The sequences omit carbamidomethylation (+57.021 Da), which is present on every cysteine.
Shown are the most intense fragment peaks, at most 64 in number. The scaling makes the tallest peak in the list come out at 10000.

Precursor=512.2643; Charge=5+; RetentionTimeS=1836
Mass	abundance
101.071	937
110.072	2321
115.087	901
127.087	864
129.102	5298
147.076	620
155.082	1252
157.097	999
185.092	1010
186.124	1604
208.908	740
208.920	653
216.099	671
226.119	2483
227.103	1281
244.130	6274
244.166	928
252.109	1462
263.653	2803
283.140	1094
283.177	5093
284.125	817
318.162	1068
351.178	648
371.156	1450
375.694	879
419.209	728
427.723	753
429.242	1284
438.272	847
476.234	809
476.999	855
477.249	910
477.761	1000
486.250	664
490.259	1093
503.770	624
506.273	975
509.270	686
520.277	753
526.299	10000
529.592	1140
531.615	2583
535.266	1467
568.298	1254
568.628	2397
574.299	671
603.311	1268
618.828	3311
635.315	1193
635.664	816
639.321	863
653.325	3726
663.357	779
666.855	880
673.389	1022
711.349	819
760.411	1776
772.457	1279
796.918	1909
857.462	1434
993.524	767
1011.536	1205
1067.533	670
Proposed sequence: PGKPEGSPSQGGNKPQGPPPHPGKPQ
P(correct): 99%
Modifications: none | Molecular formula: C111H173N35O35 | Explained intensity: 72% | Neutral mass: 2556.285 Da
Fragment assignments: 147.08: y1, 244.13: y2, 429.24: y4, 526.30: y5, 263.65: y5++, 663.36: y6, 760.41: y7, 857.46: y8, 477.76: y9++, 1011.54: y10, 506.27: y10++, 618.83: y12++, 796.92: y16++, 531.62: y16+++, 574.30: y17+++, 603.31: y18+++, 635.66: y19+++, 155.08: b2, 283.18: b3, 509.27: b5, 653.33: b7, 375.69: b8++, 419.21: b9++, 535.27: b17+++, 226.12: y2-H2O, 227.10: y2-NH3, 635.32: b7-H2O, 318.16: b7-H2O++, 127.09: a2, 157.10: internal SP-CO, 185.09: internal SP, 186.12: internal GK, 216.10: internal SQ, 283.14: internal PQG, 284.13: internal PEG, 371.16: internal PEGS, 477.25: internal PQGPP, 486.25: internal PPHPG, 101.07: Q immonium, 110.07: H immonium

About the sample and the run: Taxon: Homo sapiens. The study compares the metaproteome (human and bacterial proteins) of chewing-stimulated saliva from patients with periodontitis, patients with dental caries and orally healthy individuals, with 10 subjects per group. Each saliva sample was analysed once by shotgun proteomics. Sample conditions: material: stimulated saliva; extract: LysC and trypsin digest; method: nano-LC C18 reversed phase, Q Exactive HF, top12 DDA HCD. The experiment used HCD for fragmentation.